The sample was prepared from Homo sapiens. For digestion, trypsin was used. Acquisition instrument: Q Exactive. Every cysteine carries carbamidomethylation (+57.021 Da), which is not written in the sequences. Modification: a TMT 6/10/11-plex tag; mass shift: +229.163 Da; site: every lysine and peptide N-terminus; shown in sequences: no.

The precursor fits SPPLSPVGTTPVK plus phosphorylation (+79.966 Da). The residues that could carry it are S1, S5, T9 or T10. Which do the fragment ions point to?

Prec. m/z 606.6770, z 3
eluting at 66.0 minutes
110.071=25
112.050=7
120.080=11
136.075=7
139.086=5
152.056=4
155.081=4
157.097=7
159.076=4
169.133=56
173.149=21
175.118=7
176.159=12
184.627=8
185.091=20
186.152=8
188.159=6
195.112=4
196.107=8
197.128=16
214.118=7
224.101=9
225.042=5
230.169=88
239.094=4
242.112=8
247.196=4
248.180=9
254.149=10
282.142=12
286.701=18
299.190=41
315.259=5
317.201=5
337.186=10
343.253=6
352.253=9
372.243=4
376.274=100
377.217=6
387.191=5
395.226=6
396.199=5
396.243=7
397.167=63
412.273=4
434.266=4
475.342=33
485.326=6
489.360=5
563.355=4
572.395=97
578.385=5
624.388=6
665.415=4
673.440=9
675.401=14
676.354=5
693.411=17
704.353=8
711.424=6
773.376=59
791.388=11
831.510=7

So it is S1: S(ph)PPLSPVGTTPVK. On the basis of b1 at 397.167, b4 at 704.353 and y12++ at 711.424, the site that fits is S1, not S5. S1 fits b1 at 397.167, b4 at 704.353 and b5 at 791.388; the alternative, T9, fails to. S1 accounts for b1 at 397.167, y4 at 673.440 and b5 at 791.388, which T10 cannot do.

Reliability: highly likely
Alternative assignments: SPPLS(ph)PVGTTPVK (less likely)
Matched peaks for the leading candidate:
- internal-VG, 157.097
- internal-GT, 159.076
- internal-PV-CO, 169.133
- internal-SP, 185.091
- internal-PP, 195.112
- internal-PV, 197.128
- intact tag, 230.169
- internal-PVG, 254.149
- y3++, 286.701
- y1, 376.274
- internal-PPLS, 395.226
- b2-H3PO4, 396.243
- b1, 397.167
- y2, 475.342
- y3, 572.395
- y4, 673.440
- b5-H3PO4, 693.411
- b4, 704.353
- y12++, 711.424
- b5-H2O, 773.376
- b5, 791.388
- y6, 831.510